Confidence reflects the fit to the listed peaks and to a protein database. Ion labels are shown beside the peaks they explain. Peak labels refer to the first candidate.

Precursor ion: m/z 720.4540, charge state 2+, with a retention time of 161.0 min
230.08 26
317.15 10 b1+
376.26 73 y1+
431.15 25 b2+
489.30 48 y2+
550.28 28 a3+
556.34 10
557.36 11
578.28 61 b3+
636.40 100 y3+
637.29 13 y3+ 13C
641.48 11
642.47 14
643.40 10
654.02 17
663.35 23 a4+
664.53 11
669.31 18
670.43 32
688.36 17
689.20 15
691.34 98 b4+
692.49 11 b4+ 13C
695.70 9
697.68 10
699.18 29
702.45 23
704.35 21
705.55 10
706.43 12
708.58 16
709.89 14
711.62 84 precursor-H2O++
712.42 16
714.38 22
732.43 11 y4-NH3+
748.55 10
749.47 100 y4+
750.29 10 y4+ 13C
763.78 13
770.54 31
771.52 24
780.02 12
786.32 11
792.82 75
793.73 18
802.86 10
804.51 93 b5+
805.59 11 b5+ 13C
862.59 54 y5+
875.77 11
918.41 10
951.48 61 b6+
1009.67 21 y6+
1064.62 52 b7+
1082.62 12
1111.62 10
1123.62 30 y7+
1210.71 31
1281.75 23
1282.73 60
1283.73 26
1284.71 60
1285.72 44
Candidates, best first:
  (+229.16)-SNFIIFLK(+229.16) | 99%
Mods: a TMT 6/10/11-plex tag on the N-terminus and a TMT 6/10/11-plex tag on K8 | Molecular formula: C65[13C]8H116N12[15N]2O15 | Precursor error: -1.3 ppm | Intensity explained: 54% | Cleavages seen: 7 of 7 | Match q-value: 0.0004 | Organism: Homo sapiens | Stretches of unproven order: none

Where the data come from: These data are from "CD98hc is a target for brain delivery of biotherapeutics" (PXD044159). The biological material was derived from Homo sapiens. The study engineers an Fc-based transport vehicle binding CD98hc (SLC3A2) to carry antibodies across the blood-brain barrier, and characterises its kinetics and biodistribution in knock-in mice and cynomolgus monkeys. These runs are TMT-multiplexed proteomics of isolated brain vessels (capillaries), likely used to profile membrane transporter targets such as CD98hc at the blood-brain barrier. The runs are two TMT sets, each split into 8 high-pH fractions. Proteins were cut into peptides with trypsin. Spectra from Orbitrap Fusion, fragmentation method CID. MS2 resolution: low (0.5 m/z tolerance).